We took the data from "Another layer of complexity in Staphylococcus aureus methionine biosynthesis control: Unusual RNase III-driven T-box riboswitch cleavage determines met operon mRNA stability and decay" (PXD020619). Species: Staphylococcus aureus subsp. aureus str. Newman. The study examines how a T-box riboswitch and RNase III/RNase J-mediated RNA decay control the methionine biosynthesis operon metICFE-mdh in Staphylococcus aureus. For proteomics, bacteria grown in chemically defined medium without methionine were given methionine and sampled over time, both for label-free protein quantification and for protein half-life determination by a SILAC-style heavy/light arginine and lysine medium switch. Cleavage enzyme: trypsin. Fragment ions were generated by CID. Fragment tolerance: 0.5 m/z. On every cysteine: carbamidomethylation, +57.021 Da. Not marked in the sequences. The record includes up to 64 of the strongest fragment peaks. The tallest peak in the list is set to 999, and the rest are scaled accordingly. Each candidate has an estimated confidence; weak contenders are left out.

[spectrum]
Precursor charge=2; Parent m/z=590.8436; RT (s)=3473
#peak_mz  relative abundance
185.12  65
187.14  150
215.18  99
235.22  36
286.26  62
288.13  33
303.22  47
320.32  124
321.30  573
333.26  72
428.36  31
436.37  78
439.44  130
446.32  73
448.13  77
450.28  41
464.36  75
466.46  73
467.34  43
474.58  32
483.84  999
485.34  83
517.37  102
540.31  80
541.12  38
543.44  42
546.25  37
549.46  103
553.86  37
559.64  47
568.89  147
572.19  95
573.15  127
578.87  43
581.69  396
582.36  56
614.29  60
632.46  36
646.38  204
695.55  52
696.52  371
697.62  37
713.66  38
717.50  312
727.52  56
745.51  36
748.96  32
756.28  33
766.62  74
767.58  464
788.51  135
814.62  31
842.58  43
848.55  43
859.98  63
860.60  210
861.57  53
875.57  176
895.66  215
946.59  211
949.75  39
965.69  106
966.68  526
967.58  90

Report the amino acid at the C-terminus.
R (arginine).

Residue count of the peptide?
The peptide has 10 residues.

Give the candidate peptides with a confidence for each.
TIAQAFLDK[+8.0142]R[+10.0083] - 99%

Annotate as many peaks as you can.
| m/z | ion |
|---|---|
| 185.12 | y1 |
| 187.14 | a2 |
| 215.18 | b2 |
| 286.26 | b3 |
| 321.30 | y2 |
| 436.37 | y3 |
| 439.44 | y7-H2O^2 |
| 483.84 | y8^2 |
| 485.34 | b5 |
| 540.31 | y9^2 |
| 549.46 | y4 |
| 581.69 | p-H2O^2 |
| 632.46 | b6 |
| 696.52 | y5 |
| 697.62 | y5+i |
| 727.52 | b7-H2O |
| 745.51 | b7 |
| 767.58 | y6 |
| 842.58 | b8-H2O |
| 860.60 | b8 |
| 861.57 | b8+i |
| 895.66 | y7 |
| 966.68 | y8 |
| 967.58 | y8+i |